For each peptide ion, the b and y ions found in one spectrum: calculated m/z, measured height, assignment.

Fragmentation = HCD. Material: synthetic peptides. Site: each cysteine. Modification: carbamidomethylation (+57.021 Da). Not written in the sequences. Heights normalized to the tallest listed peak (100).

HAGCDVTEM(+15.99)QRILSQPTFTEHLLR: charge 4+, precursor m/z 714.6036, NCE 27
(175.119,17) [y1]
(209.103,57) [b2]
(269.677,9) [y4++]
(288.203,13) [y2]
(371.153,13) [b7++]
(384.722,9) [y6++]
(401.287,13) [y3]
(458.256,22) [y7++]
(509.906,4) [b13+++]
(538.346,35) [y4]
(541.182,17) [b5]
(557.306,70) [y9++]
(640.251,13) [b6]
(651.272,4) [b11++]
(662.691,4) [y16+++]
(667.389,26) [y5]
(707.814,26) [b12++]
(764.356,43) [b13++]
(768.436,57) [y6]
(772.411,4) [y19+++]
(807.872,30) [b14++]
(870.341,4) [b8]
(871.901,100) [b15++]
(883.104,17) [y22+++]
(915.505,48) [y7]
(970.951,22) [b17++]
(1016.552,22) [y8]
(1044.485,9) [b18++]
(1108.578,9) [y18++]
(1113.605,52) [y9]

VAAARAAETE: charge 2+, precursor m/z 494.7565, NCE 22
(148.060,38) [y1]
(171.113,70) [b2]
(242.150,11) [b3]
(249.108,71) [y2]
(313.187,3) [b4]
(370.706,8) [b8++]
(378.151,13) [y3]
(409.704,11) [y8++]
(421.230,30) [b9++]
(445.222,6) [y9++]
(449.188,3) [y4]
(469.288,7) [b5]
(520.225,4) [y5]
(540.325,6) [b6]
(611.362,28) [b7]
(676.326,8) [y6]
(740.405,76) [b8]
(747.363,17) [y7]
(818.400,100) [y8]
(841.453,37) [b9]
(889.437,28) [y9]

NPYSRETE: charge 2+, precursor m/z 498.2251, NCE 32
(148.060,23) [y1]
(212.103,5) [b2]
(249.108,6) [y2]
(441.204,54) [y7++]
(534.252,10) [y4]
(621.284,100) [y5]
(784.347,69) [y6]
(881.400,12) [y7]

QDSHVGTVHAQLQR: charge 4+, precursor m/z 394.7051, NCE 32
(175.119,31) [y1]
(303.178,23) [y2]
(376.712,69) [y6++]
(415.899,16) [y11+++]
(416.262,30) [y3]
(426.246,13) [y7++]
(444.909,7) [y12+++]
(468.184,2) [b4]
(476.770,5) [y8++]
(483.252,7) [y13+++]
(505.281,38) [y9++]
(516.747,3) [b10++]
(544.320,44) [y4]
(554.815,21) [y10++]
(615.357,100) [y5]
(752.416,33) [y6]
(851.485,3) [y7]
(1009.554,2) [y9]

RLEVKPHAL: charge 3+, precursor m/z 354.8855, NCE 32
(132.102,21) [y1]
(203.139,9) [y2]
(270.192,27) [b2]
(340.198,24) [y3]
(362.229,6) [b6++]
(399.235,100) [b3]
(430.759,68) [b7++]
(437.251,26) [y4]
(466.277,4) [b8++]
(498.303,17) [b4]
(565.346,4) [y5]
(626.398,17) [b5]

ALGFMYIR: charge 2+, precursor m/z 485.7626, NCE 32
(175.119,8) [y1]
(185.128,18) [b2]
(242.150,6) [b3]
(288.203,2) [y2]
(451.266,11) [y3]
(582.307,23) [y4]
(729.375,11) [y5]
(786.397,100) [y6]
(899.481,3) [y7]

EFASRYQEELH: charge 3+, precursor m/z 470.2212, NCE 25
(156.077,22) [y1]
(269.161,7) [y2]
(277.118,2) [b2]
(398.203,4) [y3]
(487.738,14) [y7++]
(527.246,12) [y4]
(531.254,75) [y8++]
(566.773,100) [y9++]
(640.307,5) [y10++]
(655.305,7) [y5]
(754.352,1) [b6]
(818.368,3) [y6]

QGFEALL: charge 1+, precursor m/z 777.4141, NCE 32
(132.102,5) [y1]
(186.087,42) [b2]
(245.186,20) [y2]
(333.156,100) [b3]
(462.198,42) [b4]
(533.235,56) [b5]
(646.320,27) [b6]

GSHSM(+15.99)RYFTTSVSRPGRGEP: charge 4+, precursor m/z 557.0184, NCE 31
(145.061,10) [b2]
(282.120,29) [b3]
(336.648,6) [b6++]
(369.152,10) [b4]
(384.709,3) [y7++]
(418.179,10) [b7++]
(428.225,10) [y8++]
(458.236,3) [y4]
(491.714,16) [b8++]
(542.237,13) [b9++]
(570.629,19) [y15+++]
(571.799,39) [y11++]
(619.641,23) [y16+++]
(622.323,45) [y12++]
(648.651,100) [y17+++]
(694.338,19) [y18+++]
(695.857,13) [y13++]
(777.389,3) [y14++]
(972.473,3) [y17++]

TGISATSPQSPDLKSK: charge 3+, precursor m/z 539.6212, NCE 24
(159.076,8) [b2]
(234.145,2) [y2]
(272.160,9) [b3]
(344.205,3) [y6++]
(359.193,3) [b4]
(387.721,1) [y7++]
(430.230,1) [b5]
(475.324,1) [y4]
(500.277,14) [y9++]
(543.793,7) [y10++]
(594.317,11) [y11++]
(629.836,17) [y12++]
(673.352,100) [y13++]
(687.404,7) [y6]
(729.894,15) [y14++]
(758.404,11) [y15++]
(774.436,5) [y7]
(999.547,7) [y9]
(1086.579,1) [y10]

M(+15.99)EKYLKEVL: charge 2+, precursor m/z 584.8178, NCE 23
(132.102,3) [y1]
(231.170,13) [y2]
(277.085,5) [b2]
(360.213,3) [y3]
(405.180,2) [b3]
(446.779,2) [y7++]
(469.736,20) [b7++]
(488.308,5) [y4]
(519.270,100) [b8++]
(568.244,4) [b4]
(601.392,3) [y5]
(681.328,10) [b5]
(764.455,6) [y6]
(809.423,8) [b6]
(892.550,5) [y7]
(938.465,10) [b7]
(1037.534,2) [b8]

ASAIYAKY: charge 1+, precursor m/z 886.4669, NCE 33
(159.076,5) [b2]
(230.114,54) [b3]
(310.176,95) [y2]
(343.198,100) [b4]
(381.213,51) [y3]
(506.261,42) [b5]
(544.277,54) [y4]
(577.298,19) [b6]
(657.361,7) [y5]
(728.398,3) [y6]